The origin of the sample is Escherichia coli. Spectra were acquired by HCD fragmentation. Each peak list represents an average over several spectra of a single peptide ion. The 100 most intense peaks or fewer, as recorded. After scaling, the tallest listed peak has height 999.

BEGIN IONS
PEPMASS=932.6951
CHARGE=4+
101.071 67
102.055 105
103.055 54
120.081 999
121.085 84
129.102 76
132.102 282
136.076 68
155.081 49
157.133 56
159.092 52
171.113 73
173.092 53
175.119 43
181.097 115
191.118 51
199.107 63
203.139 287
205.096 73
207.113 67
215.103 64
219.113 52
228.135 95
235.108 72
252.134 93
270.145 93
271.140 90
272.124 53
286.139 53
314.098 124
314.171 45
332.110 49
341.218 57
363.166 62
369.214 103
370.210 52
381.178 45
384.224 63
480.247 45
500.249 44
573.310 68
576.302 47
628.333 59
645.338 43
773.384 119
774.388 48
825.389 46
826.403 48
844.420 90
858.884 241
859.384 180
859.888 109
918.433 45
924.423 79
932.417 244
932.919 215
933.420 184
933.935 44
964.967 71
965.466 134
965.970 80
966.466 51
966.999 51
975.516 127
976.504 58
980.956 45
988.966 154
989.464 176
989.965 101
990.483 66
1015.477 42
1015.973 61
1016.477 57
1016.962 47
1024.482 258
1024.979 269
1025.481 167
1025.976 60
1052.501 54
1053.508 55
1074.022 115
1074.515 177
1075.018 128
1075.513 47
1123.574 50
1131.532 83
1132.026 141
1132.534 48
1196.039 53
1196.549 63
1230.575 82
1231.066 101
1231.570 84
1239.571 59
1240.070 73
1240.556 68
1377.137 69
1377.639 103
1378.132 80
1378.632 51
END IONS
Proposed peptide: AADNKKPVNSWTC[+57.0215]EDFLAVDESFQPTAVGFAEAL
Match confidence: 90%
Mods: carbamidomethylation on C13 | Molecular formula: C166H247N41O55S | Theoretical neutral mass: 3726.7512 Da | Backbone bonds with an ion: 11 of 33 | Protein match: Acid stress chaperone HdeA (hdeA, P0AES9) | Protein positions: 27-60 | Taxon: Escherichia coli
Assigned peaks:
101.071  imm Q
102.055  imm E
120.081  imm F
121.085  imm F M+1
132.102  y(1)
155.081  int(TA-H2O)
159.092  imm W
171.113  int(AV)
173.092  int(TA)
181.097  int(PT-H2O)
191.118  int(FA-CO)
199.107  int(PT)
203.139  y(2)
205.096  int(GF)
207.113  int(SF-CO)
215.103  int(VD)
219.113  int(FA)
228.135  int(AVG)
235.108  int(SF)
252.134  int(PTA-H2O)
270.145  int(PTA)
272.124  int(AEA)
286.139  int(AVD)
314.098  int(DES-H2O)
314.171  y(3)-H2O
332.110  int(DES)
363.166  int(SFQ)
369.214  int(PTAV)
500.249  b(5)
573.310  int(PTAVGF)
858.884  b(15)++
859.384  b(15)++ M+1
859.888  b(15)++ M+2
918.433  b(24)+++
975.516  y(10)
976.504  y(10) M+1
988.966  b(17)++
989.464  b(17)++ M+1
989.965  b(17)++ M+2
990.483  b(17)++ M+3
1015.477  b(18)-H2O++
1015.973  b(18)-NH3++
1016.477  b(18)-NH3++ M+1
1016.962  b(18)-NH3++ M+2
1024.482  b(18)++
1024.979  b(18)++ M+1
1025.481  b(18)++ M+2
1025.976  b(18)++ M+3
1074.022  b(19)++
1074.515  b(19)++ M+1
1075.018  b(19)++ M+2
1075.513  b(19)++ M+3
1131.532  b(20)++
1132.026  b(20)++ M+1
1132.534  b(20)++ M+2
1196.039  b(21)++
1196.549  b(21)++ M+1
1230.575  b(22)-H2O++
1231.066  b(22)-H2O++ M+1
1231.570  b(22)-H2O++ M+2
1239.571  b(22)++
1240.070  b(22)++ M+1
1240.556  b(22)++ M+2
1377.137  b(24)++
1377.639  b(24)++ M+1
1378.132  b(24)++ M+2
1378.632  b(24)++ M+3